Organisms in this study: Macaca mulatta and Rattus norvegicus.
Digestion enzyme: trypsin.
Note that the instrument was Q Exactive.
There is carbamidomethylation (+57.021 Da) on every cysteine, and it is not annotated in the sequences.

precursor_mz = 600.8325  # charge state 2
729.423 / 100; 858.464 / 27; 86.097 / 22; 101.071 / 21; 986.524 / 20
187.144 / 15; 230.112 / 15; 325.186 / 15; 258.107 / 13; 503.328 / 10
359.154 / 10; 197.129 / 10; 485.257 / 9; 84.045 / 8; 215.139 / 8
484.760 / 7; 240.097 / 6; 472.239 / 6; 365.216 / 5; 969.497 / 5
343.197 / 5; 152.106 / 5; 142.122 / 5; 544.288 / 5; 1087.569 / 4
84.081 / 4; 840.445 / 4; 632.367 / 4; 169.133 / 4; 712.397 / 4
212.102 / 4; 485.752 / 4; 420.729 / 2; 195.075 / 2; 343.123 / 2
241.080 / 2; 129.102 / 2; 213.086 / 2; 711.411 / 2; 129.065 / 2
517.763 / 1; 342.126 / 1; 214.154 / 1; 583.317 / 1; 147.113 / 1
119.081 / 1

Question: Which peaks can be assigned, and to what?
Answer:
y1: 147.11
y4: 503.33
y5: 632.37
y6: 729.42
y6++: 365.22
y7: 858.46
y8: 986.52
y9: 1087.57
y9++: 544.29
b2: 215.14
b3: 343.20
b4: 472.24
y1-H2O: 129.10
y6-H2O: 711.41
y6-NH3: 712.40
y7-H2O++: 420.73
y8-NH3: 969.50
y8-H2O++: 484.76
y8-NH3++: 485.26
b2-H2O: 197.13
b3-H2O: 325.19
a2: 187.14
internal-TQ-H2O: 212.10
internal-TQ: 230.11
internal-QE-H2O: 240.10
internal-QE: 258.11
internal-TQE: 359.15
internal-PESIR: 583.32
imm. E-H2O: 84.05
imm. K-NH3: 84.08
imm. L/I: 86.10
imm. Q: 101.07

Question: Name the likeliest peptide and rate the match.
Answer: LTQEPESIRK
Conf.: 0.99

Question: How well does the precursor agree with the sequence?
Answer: The m/z calculates to 600.8328, so the error is -0.5 ppm.